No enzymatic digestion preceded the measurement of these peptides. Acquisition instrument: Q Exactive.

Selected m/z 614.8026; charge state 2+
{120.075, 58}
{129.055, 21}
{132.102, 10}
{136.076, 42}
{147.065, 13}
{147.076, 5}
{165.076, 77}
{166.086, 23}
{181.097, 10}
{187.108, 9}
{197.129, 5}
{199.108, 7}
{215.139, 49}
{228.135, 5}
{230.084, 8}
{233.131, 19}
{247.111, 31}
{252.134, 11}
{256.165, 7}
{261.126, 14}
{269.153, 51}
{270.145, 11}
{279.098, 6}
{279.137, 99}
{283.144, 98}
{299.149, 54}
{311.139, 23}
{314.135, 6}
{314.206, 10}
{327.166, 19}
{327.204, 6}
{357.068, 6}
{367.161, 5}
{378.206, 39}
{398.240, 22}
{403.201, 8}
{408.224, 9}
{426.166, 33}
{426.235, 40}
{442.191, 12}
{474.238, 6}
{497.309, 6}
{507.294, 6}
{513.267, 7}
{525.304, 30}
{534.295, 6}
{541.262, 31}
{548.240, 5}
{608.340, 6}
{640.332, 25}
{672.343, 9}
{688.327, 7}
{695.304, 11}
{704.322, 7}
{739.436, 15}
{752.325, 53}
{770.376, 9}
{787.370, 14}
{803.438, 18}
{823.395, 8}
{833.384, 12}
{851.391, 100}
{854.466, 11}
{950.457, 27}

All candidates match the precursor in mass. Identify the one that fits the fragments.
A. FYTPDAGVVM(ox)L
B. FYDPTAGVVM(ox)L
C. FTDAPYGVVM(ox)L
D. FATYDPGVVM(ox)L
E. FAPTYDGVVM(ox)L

The peptide is FYDPTAGVVM(ox)L (B). b and y ion matches: 9 for A, 11 for B, 8 for C, 8 for D and 8 for E.

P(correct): 99%
Fragment assignments: 851.391 b8 | 279.137 y2 | 283.144 a2 | 752.325 b7 | 215.139 y2-CH4SO | 136.076 imm(Y) | 426.235 int(PTAGV) | 378.206 y3 | 426.166 b3 | 247.111 int(VM(ox)) | 525.304 int(PTAGVV) | 950.457 b9 | 311.139 b2 | 327.166 int(PTAG) | 803.438 y8 | 739.436 y8-CH4SO | 261.126 y2-H2O | 833.384 b8-H2O | 695.304 b6 | 252.134 int(PTA-H2O) | 270.145 int(PTA) | 854.466 y9-CH4SO | 132.102 y1 | 181.097 int(PT-H2O) | 314.206 y3-CH4SO | 403.201 int(GVVM(ox)) | 823.395 a8 | 256.165 int(GVV) | 199.108 int(PT) | 314.135 int(DPT) | 534.295 y5 | 279.098 int(YD) | 327.204 int(AGVV) | 228.135 int(AGV)